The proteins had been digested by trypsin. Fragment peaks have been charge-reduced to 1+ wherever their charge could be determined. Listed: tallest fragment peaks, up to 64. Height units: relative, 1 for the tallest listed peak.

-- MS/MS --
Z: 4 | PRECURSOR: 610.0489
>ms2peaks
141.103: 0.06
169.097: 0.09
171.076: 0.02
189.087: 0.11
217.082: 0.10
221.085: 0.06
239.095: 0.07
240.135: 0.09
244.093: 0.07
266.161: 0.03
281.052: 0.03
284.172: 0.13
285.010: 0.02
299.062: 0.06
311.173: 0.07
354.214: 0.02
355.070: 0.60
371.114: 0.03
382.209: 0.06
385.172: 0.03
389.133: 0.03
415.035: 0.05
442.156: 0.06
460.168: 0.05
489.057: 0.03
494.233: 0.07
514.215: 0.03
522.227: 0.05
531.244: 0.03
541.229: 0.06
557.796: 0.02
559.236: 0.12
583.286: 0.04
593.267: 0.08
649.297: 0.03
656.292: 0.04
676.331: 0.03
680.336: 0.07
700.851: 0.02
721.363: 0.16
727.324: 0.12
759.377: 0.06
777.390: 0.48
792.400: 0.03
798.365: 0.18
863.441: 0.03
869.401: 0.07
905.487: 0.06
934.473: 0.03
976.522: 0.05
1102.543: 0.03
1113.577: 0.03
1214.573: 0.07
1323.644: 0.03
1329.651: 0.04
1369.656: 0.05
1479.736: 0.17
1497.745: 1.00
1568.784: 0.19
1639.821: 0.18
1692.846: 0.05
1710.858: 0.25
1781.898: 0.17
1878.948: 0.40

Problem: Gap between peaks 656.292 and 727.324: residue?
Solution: Measured gap 71.032 versus residue mass 71.037: a match to alanine (A).

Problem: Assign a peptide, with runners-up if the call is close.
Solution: SEGDAVPAAAAPATDHAKPPPSDHK (prob. 0.99)

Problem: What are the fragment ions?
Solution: {"y_14": 1497.75, "y_7": 777.39, "y_19": 1878.95, "y_17": 1710.86, "y_15": 1568.78, "y_16": 1639.82, "b_9": 798.37, "y_18": 1781.90, "y_14-H2O": 1479.74, "y_2": 284.17, "b_8": 727.32, "b_6": 559.24, "a_2": 189.09, "b_2": 217.08, "internal PA": 169.10, "internal PAA": 240.14, "internal PATDHA": 593.27, "y_6": 680.34, "b_10": 869.40, "internal PAAA": 311.17, "internal GDA": 244.09, "b_5-H2O": 442.16, "y_7-H2O": 759.38, "internal PA-CO": 141.10, "y_8": 905.49, "b_6-H2O": 541.23, "internal PAAAA": 382.21, "b_5": 460.17, "y_17-H2O": 1692.85, "y_9": 976.52, "y_12": 1329.65, "b_7": 656.29, "y_5": 583.29, "y_10": 1113.58, "a_6": 531.24, "b_4": 389.13, "internal PATD": 385.17, "y_23-NH3(2+)": 1102.54, "y_2-H2O": 266.16, "y_13(2+)": 700.85}

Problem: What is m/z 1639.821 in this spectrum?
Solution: The ion observed at m/z 1639.821 is y_16. It represents the last 16 residues (AAPATDHAKPPPSDHK), charge 1+.

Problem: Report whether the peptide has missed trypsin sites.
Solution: It has none.

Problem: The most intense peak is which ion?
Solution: Ion: y_14. m/z: 1497.745. Corresponds to the last 14 residues (PATDHAKPPPSDHK), charge 1+.